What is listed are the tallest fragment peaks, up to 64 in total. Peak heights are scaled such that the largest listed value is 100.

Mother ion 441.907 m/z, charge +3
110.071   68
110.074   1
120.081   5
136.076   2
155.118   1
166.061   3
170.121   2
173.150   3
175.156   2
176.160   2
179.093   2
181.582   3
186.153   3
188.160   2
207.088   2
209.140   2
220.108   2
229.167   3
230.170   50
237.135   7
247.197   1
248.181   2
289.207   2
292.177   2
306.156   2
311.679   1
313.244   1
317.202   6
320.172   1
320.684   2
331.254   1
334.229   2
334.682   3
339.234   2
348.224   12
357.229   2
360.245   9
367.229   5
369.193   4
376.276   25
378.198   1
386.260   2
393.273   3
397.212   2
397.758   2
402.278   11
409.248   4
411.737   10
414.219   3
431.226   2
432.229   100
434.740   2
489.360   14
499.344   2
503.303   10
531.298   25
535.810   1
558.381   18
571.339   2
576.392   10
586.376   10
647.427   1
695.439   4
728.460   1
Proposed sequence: (tmt)-SDVHS(ph)LK(tmt) (prob. 99%)
Molecular formula: C49[13C]8H97N12[15N]2O19P | Theoretical neutral mass: 1322.7001 Da | Explained intensity: 74% | Backbone bonds with an ion: 6 of 6 | From protein: Uncharacterized protein (PF3D7_1014900, Q8IJP6) | Protein positions: 1566-1572 | Organism: Plasmodium falciparum
Marked peaks: 110.07 (H immonium), 209.14 (VH-CO internal), 230.17 (whole tag), 237.14 (VH internal), 289.21 (a(1)), 317.20 (b(1)), 320.17 (y(3)-NH3^2), 334.68 (b(4)^2), 348.22 (y(4)-H3PO4^2), 369.19 (b(5)-H3PO4^2), 376.28 (y(1)), 397.21 (y(4)^2), 397.76 (y(5)-H3PO4^2), 409.25 (parent-H3PO4^3), 414.22 (b(2)-H2O), 432.23 (b(2)), 489.36 (y(2)), 503.30 (a(3)), 531.30 (b(3)), 558.38 (y(3)-H3PO4), 695.44 (y(4)-H3PO4)

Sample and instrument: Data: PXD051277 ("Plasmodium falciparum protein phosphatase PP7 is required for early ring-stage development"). Organism of origin: Plasmodium falciparum 3D7. Sample details: strain: 3D7 DiCre PP7-HA:loxP; material: schizonts (saponin-lysed parasite pellet); medium: RPMI 1640 with Albumax II in human erythrocytes; extract: SMOAC phosphopeptide enrichment, basic reversed-phase fractionation; tmt channels: vehicle (DMSO) vs rapamycin-induced PP7 disruption, 5 each; fraction: fraction 4. The sample was digested using trypsin. MS instrument: Orbitrap Eclipse | fragmentation: HCD.